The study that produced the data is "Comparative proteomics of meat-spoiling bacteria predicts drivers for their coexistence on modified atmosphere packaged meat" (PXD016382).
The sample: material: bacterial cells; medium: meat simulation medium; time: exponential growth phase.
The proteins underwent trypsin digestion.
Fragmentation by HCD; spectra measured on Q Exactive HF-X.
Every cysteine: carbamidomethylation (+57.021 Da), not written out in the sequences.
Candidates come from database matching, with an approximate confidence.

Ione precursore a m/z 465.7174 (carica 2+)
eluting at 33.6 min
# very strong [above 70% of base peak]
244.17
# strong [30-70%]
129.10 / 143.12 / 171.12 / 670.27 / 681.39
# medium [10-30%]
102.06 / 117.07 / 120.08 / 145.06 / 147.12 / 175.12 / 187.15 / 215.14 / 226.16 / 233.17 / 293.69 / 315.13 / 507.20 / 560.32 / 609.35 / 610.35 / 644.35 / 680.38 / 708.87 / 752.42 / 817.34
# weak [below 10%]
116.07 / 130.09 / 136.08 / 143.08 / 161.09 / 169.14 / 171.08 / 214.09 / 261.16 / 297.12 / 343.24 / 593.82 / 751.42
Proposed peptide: IFYGCDR (confidence 95%)
Mods: only the fixed ones | Explained intensity: 20% | Backbone bonds with an ion: 4 of 6 | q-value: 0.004 | From protein: DNA topoisomerase 1 (topA, A0A1D2KVS2) | Protein positions: 637-643 | Measured neutral mass: 929.420 Da | Residues the ladder does not order: G4-D6
Matched peaks:
  120.08 immonium F
  136.08 immonium Y
  175.12 y1
  233.17 a2
  261.16 b2
  507.20 y4
  670.27 y5
  817.34 y6